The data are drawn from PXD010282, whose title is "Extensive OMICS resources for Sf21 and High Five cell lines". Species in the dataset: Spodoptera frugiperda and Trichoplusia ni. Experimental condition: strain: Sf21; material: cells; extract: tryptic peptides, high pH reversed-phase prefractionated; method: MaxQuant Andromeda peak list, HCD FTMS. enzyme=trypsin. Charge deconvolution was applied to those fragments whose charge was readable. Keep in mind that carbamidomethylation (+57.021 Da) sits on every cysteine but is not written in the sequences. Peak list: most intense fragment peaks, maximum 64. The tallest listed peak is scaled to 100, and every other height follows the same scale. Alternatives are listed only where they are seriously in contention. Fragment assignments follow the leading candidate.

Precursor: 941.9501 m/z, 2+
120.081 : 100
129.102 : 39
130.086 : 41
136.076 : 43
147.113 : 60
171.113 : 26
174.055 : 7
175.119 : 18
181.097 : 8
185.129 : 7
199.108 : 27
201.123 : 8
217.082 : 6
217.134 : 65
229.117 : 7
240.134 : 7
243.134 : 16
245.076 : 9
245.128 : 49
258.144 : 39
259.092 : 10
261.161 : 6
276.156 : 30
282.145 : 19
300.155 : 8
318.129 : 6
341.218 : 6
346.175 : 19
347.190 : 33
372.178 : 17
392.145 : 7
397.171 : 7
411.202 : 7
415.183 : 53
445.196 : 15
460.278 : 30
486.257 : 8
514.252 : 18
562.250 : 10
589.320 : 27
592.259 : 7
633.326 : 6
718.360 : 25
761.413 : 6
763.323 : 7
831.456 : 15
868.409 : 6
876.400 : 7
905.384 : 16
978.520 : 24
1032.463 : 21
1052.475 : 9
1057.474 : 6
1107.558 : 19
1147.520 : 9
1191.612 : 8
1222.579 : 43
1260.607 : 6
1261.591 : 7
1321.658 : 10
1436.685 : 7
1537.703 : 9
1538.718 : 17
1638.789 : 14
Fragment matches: {"y1": 147.11, "y2": 276.16, "y3": 347.19, "y4": 460.28, "y5": 589.32, "y6": 718.36, "y7": 831.46, "y8": 978.52, "y9": 1107.56, "y10": 1222.58, "y11": 1321.66, "y12": 1436.69, "y13": 1537.70, "y14": 1638.79, "y15²⁺": 868.41, "b2": 245.13, "b3": 346.18, "b5": 562.25, "b8": 905.38, "b9": 1052.48, "y1-H2O": 129.10, "y1-NH3": 130.09, "y2-H2O": 258.14, "b10-H2O": 1147.52, "a2": 217.13, "int(PT-CO)": 171.11, "int(PT-H2O)": 181.10, "int(LA)": 185.13, "int(PT)": 199.11, "int(TD)": 217.08, "int(LE)": 243.13, "int(DE)": 245.08, "int(EE)": 259.09, "int(FL)": 261.16, "int(PTT-H2O)": 282.15, "int(PTT)": 300.16, "int(TTD)": 318.13, "int(LEE)": 372.18, "int(DEF)": 392.15, "int(PTTD)": 415.18, "int(PTTDV)": 514.25, "immonium F": 120.08}
Proposed sequence: FPTTDVDEFLEELAEK (99%)
Mods: none
Formula: C85H127N17O31
Matched intensity: 81%
Order not shown by the fragments: none